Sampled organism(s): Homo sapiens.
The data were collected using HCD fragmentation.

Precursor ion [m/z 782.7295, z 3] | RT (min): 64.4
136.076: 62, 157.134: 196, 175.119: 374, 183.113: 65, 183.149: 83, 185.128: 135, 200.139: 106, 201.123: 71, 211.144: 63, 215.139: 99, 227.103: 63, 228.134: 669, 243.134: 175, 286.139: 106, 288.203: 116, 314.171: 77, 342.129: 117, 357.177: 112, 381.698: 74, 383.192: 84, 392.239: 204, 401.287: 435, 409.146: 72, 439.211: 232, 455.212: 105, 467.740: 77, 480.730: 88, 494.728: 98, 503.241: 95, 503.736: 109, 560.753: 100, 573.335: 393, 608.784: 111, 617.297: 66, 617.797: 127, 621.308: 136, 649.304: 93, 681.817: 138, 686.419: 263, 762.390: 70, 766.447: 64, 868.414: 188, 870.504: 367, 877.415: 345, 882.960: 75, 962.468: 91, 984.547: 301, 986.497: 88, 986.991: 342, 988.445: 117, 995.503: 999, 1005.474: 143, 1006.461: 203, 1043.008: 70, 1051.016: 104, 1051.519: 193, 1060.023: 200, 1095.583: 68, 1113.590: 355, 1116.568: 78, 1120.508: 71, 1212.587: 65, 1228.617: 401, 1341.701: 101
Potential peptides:
1. [Carbamyl]-ALEPEREHLDENSPLGDLLR: 99%
Molecular formula: C99H160N30O36 | Theoretical neutral mass: 2345.1612 Da | Bond coverage: 15 of 19 | Measured neutral mass: 2345.167 Da
Ion assignments: 175.119 -> y(1)+; 183.149 -> PL-CO internal; 200.139 -> a(2)+; 211.144 -> PL internal; 215.139 -> LE-CO internal; 227.103 -> EP internal; 228.134 -> b(2)+; 243.134 -> LE internal; 286.139 -> LGD internal; 288.203 -> y(2)+; 357.177 -> b(3)+; 383.192 -> PLGD internal; 392.239 -> y(7)++; 401.287 -> y(3)+; 494.728 -> b(8)-NH3++; 503.241 -> b(8)++; 573.335 -> y(5)+; 608.784 -> b(10)-NH3++; 617.297 -> b(10)++; 649.304 -> PEREH internal; 681.817 -> b(11)++; 686.419 -> y(6)+; 762.390 -> PEREHL internal; 766.447 -> y(7)-NH3+; 868.414 -> b(7)+; 870.504 -> y(8)+; 984.547 -> y(9)+; 986.497 -> y(17)-H2O++; 986.991 -> y(17)-NH3++; 988.445 -> b(8)-NH3+; 995.503 -> y(17)++; 1005.474 -> b(8)+; 1051.016 -> y(18)-H2O++; 1051.519 -> y(18)-NH3++; 1060.023 -> y(18)++; 1095.583 -> y(10)-H2O+; 1113.590 -> y(10)+; 1116.568 -> y(19)++; 1228.617 -> y(11)+; 1341.701 -> y(12)+